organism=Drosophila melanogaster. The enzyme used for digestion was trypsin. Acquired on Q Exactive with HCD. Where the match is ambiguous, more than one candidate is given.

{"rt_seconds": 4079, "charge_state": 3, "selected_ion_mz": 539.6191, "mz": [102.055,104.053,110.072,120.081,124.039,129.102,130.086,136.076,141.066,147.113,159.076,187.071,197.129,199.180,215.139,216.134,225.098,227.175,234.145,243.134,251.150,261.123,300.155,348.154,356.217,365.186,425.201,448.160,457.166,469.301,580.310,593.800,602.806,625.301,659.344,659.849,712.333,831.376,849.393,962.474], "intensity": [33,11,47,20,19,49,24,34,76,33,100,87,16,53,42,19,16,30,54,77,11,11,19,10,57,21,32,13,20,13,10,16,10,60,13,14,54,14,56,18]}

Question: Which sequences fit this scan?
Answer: GEILELIHSPYMSK
ID confidence: confident

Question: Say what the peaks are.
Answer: 159.08 (a2), 187.07 (b2), 243.13 (int(EI)), 625.30 (y5), 356.22 (int(EIL)), 849.39 (y7), 712.33 (y6), 234.15 (y2), 199.18 (int(IL-CO)), 129.10 (y1-H2O), 110.07 (H immonium), 215.14 (int(EI-CO)), 136.08 (Y immonium), 102.06 (E immonium), 147.11 (y1), 425.20 (y7²⁺), 227.18 (int(IL)), 130.09 (y1-NH3), 365.19 (y3), 300.16 (b3), 216.13 (y2-H2O), 962.47 (y8), 225.10 (int(HS)), 593.80 (y10-H2O²⁺), 659.85 (y11²⁺ iso1), 831.38 (y7-H2O), 469.30 (int(ILEL)), 659.34 (y11²⁺), 104.05 (M immonium), 251.15 (int(IH)), 261.12 (int(PY)), 602.81 (y10²⁺), 348.15 (int(SPY))

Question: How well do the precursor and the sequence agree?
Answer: Compared with the calculated m/z (539.6166), the error amounts to +4.6 ppm.

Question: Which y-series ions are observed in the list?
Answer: y1, y2, y3, y5, y6, y7, y8, y10 and y11.